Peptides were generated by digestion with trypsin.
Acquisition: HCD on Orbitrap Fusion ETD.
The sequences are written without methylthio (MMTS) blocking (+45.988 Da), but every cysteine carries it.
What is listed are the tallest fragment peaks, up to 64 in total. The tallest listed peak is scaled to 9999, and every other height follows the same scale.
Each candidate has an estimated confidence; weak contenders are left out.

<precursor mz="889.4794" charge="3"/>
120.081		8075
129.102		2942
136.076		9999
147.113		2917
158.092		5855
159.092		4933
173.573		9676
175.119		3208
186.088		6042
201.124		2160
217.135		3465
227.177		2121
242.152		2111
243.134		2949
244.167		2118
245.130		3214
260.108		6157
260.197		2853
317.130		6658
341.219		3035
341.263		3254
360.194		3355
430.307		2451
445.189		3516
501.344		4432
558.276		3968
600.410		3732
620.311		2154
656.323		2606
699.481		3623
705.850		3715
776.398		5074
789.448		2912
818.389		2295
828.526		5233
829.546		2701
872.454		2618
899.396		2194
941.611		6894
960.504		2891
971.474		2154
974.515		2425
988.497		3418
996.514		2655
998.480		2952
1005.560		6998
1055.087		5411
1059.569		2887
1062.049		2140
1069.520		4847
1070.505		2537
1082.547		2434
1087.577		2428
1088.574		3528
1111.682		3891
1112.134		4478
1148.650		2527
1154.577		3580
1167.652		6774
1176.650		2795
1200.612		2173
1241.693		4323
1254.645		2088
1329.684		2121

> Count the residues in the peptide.
The peptide has 25 residues.

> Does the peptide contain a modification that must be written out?
Nope.

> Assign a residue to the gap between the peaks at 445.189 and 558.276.
Subtraction gives 113.087, which matches the residue mass of leucine or isoleucine (L/I) (113.084).

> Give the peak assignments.
120.081 imm. F; 1005.560 y(19) 2+; 941.611 y(9); 317.130 b(3); 186.088 b(2); 158.092 a(2); 1055.087 y(20) 2+; 828.526 y(8); 501.344 y(5); 558.276 b(5); 600.410 y(6); 699.481 y(7); 1154.577 b(22) 2+; 445.189 b(4); 341.219 internal QIV; 129.102 y(1)-H2O; 147.113 y(1); 789.448 y(15) 2+; 260.197 y(2); 430.307 y(4); 974.515 b(9); 242.152 internal VAA

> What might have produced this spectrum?
1) NAMQIVGFLDHEAEAVLEVVAAVLK [99%]

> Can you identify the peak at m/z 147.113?
What appears at m/z 147.113 is y(1), namely the last residue (K), charge 1+.

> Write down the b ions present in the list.
b2, b3, b4, b5, b9 and b22.

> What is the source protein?
Unconventional myosin-Ib (Myo1b, P46735), residues 256 to 280.